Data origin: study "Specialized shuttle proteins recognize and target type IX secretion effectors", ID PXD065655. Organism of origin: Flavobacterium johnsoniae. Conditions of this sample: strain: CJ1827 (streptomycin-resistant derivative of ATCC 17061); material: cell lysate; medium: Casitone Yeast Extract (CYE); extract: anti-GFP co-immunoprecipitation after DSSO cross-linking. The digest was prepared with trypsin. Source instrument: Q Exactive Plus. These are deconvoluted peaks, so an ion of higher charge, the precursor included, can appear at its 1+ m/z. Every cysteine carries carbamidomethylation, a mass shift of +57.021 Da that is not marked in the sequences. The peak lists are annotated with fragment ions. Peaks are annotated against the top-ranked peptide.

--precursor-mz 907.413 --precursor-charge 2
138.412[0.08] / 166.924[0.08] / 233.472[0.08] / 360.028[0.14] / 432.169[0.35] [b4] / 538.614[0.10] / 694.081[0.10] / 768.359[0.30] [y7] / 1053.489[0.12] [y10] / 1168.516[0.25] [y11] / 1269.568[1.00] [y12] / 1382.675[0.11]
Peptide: TTNDITDADVSQASGYR - 90%
Monoisotopic mass: 1812.8126 Da; Matched intensity: 75%